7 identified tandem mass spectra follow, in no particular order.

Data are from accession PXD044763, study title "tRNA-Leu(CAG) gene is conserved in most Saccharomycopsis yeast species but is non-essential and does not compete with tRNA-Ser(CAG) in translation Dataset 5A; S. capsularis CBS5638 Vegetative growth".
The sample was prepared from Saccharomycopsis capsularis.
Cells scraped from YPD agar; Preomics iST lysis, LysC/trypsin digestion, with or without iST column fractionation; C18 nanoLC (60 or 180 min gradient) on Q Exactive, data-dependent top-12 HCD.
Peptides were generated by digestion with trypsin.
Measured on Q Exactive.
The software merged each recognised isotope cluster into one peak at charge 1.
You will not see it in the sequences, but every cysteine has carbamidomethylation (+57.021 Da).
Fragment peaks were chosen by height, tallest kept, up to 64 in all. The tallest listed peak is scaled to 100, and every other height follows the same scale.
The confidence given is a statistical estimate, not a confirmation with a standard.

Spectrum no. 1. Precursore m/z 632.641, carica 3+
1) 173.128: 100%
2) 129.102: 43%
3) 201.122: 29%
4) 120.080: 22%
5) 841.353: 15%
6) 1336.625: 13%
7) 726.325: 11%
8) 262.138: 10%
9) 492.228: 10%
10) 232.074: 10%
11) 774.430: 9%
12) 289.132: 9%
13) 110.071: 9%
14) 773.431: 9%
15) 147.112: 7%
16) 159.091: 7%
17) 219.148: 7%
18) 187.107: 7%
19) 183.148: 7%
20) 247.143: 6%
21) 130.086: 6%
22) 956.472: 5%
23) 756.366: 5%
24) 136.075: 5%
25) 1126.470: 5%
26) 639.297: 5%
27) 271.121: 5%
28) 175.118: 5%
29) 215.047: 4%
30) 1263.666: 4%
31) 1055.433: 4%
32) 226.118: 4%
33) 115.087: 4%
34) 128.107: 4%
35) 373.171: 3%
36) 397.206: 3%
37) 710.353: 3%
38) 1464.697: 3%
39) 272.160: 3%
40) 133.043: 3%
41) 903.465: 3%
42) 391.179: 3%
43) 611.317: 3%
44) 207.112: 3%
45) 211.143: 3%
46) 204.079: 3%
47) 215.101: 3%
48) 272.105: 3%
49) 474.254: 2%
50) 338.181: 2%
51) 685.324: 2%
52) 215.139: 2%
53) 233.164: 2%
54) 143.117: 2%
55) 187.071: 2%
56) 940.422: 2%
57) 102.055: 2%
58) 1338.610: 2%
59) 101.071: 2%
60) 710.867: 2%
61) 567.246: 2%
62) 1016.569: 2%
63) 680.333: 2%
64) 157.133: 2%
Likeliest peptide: SLGCKPIADIDSFTEDK - 0.99
Chemical formula: C81H130N20O30S
Fragment annotation:
m/z 102.055: imm E
m/z 120.080: imm F
m/z 129.102: y1-H2O
m/z 130.086: y1-NH3
m/z 133.043: imm C(cam)
m/z 147.112: y1
m/z 173.128: a2
m/z 183.148: internal PI-CO
m/z 187.071: internal AD
m/z 201.122: b2
m/z 211.143: internal PI
m/z 262.138: y2
m/z 289.132: internal CK
m/z 373.171: y3-H2O
m/z 391.179: y3
m/z 397.206: internal PIAD
m/z 492.228: y4
m/z 639.297: y5
m/z 726.325: y6
m/z 841.353: y7

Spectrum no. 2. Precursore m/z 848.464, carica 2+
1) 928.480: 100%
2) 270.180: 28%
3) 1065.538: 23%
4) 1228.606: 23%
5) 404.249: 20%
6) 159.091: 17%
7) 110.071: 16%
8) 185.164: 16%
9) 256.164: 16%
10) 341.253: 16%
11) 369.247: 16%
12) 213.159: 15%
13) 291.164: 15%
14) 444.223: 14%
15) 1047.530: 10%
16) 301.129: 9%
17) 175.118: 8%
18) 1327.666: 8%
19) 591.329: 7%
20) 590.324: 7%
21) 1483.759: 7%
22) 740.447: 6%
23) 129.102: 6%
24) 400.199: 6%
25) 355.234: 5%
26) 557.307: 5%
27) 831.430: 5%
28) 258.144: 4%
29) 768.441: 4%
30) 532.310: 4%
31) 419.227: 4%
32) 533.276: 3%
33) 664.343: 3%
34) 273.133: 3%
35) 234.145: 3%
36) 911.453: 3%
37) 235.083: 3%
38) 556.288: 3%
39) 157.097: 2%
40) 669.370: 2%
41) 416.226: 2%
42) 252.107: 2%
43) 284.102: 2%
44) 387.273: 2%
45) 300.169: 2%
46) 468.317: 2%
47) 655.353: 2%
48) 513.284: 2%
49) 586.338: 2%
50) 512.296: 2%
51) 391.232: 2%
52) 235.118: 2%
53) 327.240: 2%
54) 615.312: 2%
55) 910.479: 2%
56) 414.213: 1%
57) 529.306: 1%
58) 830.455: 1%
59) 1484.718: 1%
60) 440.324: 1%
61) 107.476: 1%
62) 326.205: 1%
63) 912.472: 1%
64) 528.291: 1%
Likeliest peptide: IVGVVYHPSNNELVR - 0.99
Chemical formula: C76H122N22O22
Fragment annotation:
m/z 110.071: imm H
m/z 129.102: internal VG-CO
m/z 157.097: internal VG
m/z 175.118: y1
m/z 185.164: a2
m/z 213.159: b2
m/z 235.118: internal HP
m/z 256.164: internal VGV
m/z 270.180: b3
m/z 273.133: internal YH-CO
m/z 301.129: internal YH
m/z 341.253: a4
m/z 355.234: internal VGVV
m/z 369.247: b4
m/z 387.273: y3
m/z 400.199: internal VYH
m/z 416.226: y7^2+
m/z 419.227: internal GVVY
m/z 440.324: a5
m/z 468.317: b5
m/z 533.276: y9^2+
m/z 664.343: y11^2+
m/z 740.447: a7
m/z 768.441: b7
m/z 831.430: y7
m/z 910.479: y8-H2O
m/z 911.453: y8-NH3
m/z 928.480: y8
m/z 1047.530: y9-H2O
m/z 1065.538: y9
m/z 1228.606: y10
m/z 1327.666: y11
m/z 1483.759: y13

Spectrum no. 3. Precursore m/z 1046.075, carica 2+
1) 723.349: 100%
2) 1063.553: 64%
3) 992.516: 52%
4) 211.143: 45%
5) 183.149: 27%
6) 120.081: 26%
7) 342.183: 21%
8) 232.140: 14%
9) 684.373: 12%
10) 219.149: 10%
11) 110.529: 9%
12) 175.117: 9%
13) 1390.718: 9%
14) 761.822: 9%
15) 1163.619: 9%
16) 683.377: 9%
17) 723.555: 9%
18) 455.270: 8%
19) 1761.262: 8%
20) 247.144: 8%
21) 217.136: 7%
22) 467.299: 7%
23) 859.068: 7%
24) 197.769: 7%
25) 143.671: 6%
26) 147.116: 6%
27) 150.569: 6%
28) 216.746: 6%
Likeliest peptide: FVPIMLLDVAGLVPGAHEGR - 0.90
Chemical formula: C96H155N25O25S
Fragment annotation:
m/z 120.081: imm F
m/z 175.117: y1
m/z 183.149: internal PI-CO
m/z 211.143: internal PI
m/z 219.149: a2
m/z 232.140: y2
m/z 247.144: b2
m/z 342.183: internal PIM
m/z 683.377: b6-H2O
m/z 723.349: y7
m/z 992.516: y10
m/z 1063.553: y11
m/z 1390.718: y14

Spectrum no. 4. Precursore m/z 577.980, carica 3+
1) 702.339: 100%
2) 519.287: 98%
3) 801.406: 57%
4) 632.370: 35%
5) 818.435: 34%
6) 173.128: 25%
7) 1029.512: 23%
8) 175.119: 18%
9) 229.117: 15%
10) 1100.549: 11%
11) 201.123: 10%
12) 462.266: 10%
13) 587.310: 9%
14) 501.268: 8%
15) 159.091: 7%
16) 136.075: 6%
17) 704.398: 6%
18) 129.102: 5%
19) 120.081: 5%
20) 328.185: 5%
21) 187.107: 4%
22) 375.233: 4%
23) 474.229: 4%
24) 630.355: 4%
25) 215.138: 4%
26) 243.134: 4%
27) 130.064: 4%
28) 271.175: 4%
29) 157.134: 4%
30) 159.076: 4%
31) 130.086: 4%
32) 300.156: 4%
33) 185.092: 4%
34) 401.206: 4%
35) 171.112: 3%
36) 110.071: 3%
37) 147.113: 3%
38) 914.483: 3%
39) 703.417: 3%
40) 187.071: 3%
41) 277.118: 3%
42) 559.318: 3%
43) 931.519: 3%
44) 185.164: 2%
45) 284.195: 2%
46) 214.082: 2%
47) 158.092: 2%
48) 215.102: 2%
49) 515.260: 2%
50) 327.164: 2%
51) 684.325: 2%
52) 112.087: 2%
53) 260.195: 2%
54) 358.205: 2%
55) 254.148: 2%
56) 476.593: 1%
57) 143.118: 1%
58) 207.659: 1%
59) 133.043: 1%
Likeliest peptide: IDYKNAILVSPDAGGAK - 0.90
Chemical formula: C77H126N20O25
Fragment annotation:
m/z 129.102: y1-H2O
m/z 130.086: y1-NH3
m/z 136.075: imm Y
m/z 147.113: y1
m/z 159.076: internal DA-CO
m/z 185.092: internal SP
m/z 187.071: internal DA
m/z 187.107: internal VS
m/z 201.123: a2
m/z 229.117: b2
m/z 401.206: y9^2+
m/z 559.318: b10^2+
m/z 684.325: y8-H2O
m/z 702.339: y8
m/z 801.406: y9
m/z 818.435: b7
m/z 914.483: y10
m/z 931.519: b8

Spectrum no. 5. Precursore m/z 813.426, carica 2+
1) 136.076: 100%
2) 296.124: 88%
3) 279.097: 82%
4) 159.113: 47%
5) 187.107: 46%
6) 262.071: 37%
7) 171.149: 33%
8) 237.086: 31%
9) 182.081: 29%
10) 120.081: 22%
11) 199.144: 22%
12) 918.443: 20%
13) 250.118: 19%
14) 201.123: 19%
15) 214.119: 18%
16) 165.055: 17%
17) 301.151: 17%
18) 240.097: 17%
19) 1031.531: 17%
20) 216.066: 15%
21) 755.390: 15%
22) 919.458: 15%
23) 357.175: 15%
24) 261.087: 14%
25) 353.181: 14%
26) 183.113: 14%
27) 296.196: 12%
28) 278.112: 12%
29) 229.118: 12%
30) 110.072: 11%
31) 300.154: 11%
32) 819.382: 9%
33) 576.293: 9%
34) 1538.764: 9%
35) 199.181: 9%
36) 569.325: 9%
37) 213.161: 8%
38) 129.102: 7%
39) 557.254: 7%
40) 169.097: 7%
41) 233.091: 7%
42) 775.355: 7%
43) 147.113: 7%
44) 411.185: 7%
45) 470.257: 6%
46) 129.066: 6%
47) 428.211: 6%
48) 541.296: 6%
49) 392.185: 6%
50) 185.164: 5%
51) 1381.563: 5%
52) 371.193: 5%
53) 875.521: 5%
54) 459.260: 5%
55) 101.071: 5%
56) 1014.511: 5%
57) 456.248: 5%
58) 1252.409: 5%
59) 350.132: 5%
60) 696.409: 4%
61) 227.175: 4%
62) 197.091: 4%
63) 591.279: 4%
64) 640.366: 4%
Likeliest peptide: VVEQLADYLISVNY - 0.99
Chemical formula: C75H116N16O24
Fragment annotation:
m/z 101.071: imm Q
m/z 136.076: imm Y
m/z 159.113: internal SV-CO
m/z 169.097: internal SV-H2O
m/z 171.149: a2
m/z 182.081: y1
m/z 183.113: internal IS-H2O
m/z 187.107: internal SV
m/z 199.144: b2
m/z 199.181: internal LI-CO
m/z 201.123: internal IS
m/z 214.119: internal VN
m/z 227.175: internal LI
m/z 229.118: internal VE
m/z 278.112: y2-H2O
m/z 279.097: y2-NH3
m/z 296.124: y2
m/z 300.154: internal LAD
m/z 301.151: internal SVN
m/z 350.132: internal ADY
m/z 353.181: internal EQL-H2O
m/z 357.175: internal VEQ
m/z 371.193: internal EQL
m/z 428.211: internal QLAD
m/z 456.248: b4
m/z 470.257: internal VEQL
m/z 569.325: b5
m/z 640.366: b6
m/z 755.390: b7
m/z 918.443: b8
m/z 1014.511: b9-NH3
m/z 1031.531: b9

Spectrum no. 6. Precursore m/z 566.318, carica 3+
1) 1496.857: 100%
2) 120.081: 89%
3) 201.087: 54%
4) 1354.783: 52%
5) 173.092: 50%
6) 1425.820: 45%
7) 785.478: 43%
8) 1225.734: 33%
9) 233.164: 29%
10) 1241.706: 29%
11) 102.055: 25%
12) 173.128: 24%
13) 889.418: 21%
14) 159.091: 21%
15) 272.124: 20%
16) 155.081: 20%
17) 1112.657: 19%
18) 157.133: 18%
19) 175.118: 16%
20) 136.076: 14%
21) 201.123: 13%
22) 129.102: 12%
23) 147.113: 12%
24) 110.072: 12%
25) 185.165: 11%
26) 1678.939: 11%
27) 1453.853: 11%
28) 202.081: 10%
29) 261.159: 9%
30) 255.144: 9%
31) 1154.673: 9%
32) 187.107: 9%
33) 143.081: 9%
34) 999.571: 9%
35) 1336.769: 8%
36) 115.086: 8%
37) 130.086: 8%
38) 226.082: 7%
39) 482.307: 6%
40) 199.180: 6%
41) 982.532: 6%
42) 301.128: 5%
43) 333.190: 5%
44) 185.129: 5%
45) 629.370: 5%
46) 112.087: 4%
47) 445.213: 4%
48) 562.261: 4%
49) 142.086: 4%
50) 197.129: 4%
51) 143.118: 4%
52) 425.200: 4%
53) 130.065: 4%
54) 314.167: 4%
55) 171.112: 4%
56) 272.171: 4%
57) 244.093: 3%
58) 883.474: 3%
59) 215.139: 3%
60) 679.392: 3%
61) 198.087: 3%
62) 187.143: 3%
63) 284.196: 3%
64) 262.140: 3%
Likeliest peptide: AEAAELLVDRFPLPR - 0.99
Chemical formula: C77H125N21O22
Fragment annotation:
m/z 102.055: imm E
m/z 112.087: imm R-NH3
m/z 115.086: internal AA-CO
m/z 120.081: imm F
m/z 143.081: internal AA
m/z 173.092: a2
m/z 175.118: y1
m/z 201.087: b2
m/z 255.144: y2-NH3
m/z 272.124: b3
m/z 272.171: y2
m/z 482.307: y4
m/z 629.370: y5
m/z 785.478: y6
m/z 883.474: y7-NH3
m/z 999.571: y8
m/z 1112.657: y9
m/z 1225.734: y10
m/z 1336.769: y11-H2O
m/z 1354.783: y11
m/z 1425.820: y12
m/z 1496.857: y13

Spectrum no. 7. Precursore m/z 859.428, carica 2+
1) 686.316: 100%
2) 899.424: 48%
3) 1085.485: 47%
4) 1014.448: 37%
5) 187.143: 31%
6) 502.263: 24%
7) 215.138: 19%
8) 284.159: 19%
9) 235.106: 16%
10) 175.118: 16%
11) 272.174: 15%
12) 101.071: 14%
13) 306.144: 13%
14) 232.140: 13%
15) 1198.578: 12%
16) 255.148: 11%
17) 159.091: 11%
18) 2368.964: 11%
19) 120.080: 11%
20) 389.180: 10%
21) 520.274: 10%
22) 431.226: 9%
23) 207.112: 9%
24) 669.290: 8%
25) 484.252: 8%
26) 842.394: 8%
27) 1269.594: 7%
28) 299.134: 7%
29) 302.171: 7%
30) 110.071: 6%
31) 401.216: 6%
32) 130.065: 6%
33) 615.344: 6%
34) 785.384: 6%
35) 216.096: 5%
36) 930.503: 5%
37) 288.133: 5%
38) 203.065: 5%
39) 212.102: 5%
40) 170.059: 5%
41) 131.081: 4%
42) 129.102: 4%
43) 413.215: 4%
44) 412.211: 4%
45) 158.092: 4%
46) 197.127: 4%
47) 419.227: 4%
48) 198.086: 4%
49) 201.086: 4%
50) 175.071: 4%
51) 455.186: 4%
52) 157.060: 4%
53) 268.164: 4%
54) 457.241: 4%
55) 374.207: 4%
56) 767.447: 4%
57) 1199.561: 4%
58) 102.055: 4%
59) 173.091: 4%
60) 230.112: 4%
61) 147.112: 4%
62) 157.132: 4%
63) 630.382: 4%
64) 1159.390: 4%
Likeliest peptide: TLAFAISDGGVPNNEGR - 0.90
Chemical formula: C73H116N22O26
Fragment annotation:
m/z 102.055: imm E
m/z 120.080: imm F
m/z 158.092: y1-NH3
m/z 175.071: internal SD-CO
m/z 175.118: y1
m/z 187.143: a2
m/z 197.127: b2-H2O
m/z 203.065: internal SD
m/z 212.102: internal PN
m/z 215.138: b2
m/z 232.140: y2
m/z 268.164: b3-H2O
m/z 419.227: internal FAIS
m/z 455.186: internal PNNE
m/z 669.290: y6-NH3
m/z 686.316: y6
m/z 785.384: y7
m/z 842.394: y8
m/z 899.424: y9
m/z 1014.448: y10